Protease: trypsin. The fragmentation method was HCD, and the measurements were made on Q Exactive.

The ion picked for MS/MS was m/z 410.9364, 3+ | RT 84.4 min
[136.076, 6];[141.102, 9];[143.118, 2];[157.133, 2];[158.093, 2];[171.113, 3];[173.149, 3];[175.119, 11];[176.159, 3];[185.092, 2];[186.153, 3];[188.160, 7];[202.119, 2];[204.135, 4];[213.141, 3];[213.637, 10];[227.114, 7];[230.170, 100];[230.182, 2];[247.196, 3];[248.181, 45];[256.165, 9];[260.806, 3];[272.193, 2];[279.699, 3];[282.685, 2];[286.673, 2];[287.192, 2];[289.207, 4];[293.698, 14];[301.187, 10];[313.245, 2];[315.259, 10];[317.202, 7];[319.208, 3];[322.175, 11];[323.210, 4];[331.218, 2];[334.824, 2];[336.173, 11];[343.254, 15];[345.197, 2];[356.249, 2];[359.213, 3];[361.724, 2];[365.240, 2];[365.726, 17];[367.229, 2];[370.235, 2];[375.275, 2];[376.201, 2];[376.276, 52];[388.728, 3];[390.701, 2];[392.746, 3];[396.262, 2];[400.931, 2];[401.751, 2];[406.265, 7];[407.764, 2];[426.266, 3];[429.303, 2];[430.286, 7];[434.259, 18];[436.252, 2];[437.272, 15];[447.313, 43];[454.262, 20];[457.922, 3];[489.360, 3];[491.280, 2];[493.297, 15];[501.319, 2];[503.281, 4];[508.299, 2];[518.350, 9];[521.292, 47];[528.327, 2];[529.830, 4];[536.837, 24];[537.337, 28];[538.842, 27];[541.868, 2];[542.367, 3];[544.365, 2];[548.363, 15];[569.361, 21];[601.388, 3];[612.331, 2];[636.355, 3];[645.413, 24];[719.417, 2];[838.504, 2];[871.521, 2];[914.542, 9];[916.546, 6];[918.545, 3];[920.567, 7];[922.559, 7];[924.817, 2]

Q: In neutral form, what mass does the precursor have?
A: By the relation M = (m/z − 1.00728) × 3, M is 1229.787 Da.

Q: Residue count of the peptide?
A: A total of 7 residues.

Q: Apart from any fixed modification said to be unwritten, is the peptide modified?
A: The answer is yes: a TMT 6/10/11-plex tag on the N-terminus and a TMT 6/10/11-plex tag on K7.

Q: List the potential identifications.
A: [TMT6plex]-ISRPTAK[TMT6plex]
Conf.: very high
Alternative assignments: -

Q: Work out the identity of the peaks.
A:
376.276: y1
447.313: y2
548.363: y3
645.413: y4
323.210: y4(2+)
343.254: b1
430.286: b2
293.698: b3(2+)
392.746: b5(2+)
429.303: y2-H2O
871.521: y6-NH3
569.361: b3-NH3
838.504: b6-NH3
315.259: a1
230.170: tag ion

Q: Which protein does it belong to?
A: Remodeling and spacing factor 1 (RSF1, Q96T23), residues 781 to 787.